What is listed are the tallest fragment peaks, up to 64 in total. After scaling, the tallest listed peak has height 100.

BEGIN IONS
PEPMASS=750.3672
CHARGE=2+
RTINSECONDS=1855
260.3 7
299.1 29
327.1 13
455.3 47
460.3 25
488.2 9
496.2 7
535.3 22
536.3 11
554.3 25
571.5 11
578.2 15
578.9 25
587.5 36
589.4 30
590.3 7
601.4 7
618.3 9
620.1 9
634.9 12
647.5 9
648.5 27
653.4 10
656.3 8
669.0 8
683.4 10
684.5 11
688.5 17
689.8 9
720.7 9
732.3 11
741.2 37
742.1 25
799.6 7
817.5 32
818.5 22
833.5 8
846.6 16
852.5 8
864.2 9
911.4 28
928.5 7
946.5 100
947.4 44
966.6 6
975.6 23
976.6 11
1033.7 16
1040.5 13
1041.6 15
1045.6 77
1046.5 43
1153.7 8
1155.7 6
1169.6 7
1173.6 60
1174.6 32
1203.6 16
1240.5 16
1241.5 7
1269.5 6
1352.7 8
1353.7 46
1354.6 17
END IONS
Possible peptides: {"YYQVEEVEEALK": 0.99}
Matched intensity: 66%; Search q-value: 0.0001
Assignments: y2 = 260.3; a2 = 299.1; b2 = 327.1; b3 = 455.3; y4 = 460.3; b4 = 554.3; y10++ = 587.5; y5 = 589.4; y5 isotope = 590.3; y11++ = 669.0; b5 = 683.4; y6 = 688.5; precursor-H2O++ = 741.2; y7 = 817.5; b7 = 911.4; y8-H2O = 928.5; y8 = 946.5; y8 isotope = 947.4; b8 = 1040.5; y9 = 1045.6; y9 isotope = 1046.5; y10-H2O = 1155.7; b9 = 1169.6; y10 = 1173.6; y10 isotope = 1174.6; b10 = 1240.5; b10 isotope = 1241.5; b11 = 1353.7; b11 isotope = 1354.6

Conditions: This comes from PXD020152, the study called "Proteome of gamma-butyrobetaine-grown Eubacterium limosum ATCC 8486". Organism of origin: Eubacterium limosum. The sample: strain: ATCC 8486; genome: CP019962.1; material: cells; treatment: gamma-butyrobetaine as growth substrate; dose: 50 mM; medium: defined anaerobic low salt medium. Protease used: trypsin. MS instrument: Orbitrap Fusion. Expect fragment mass errors of up to 0.5 m/z.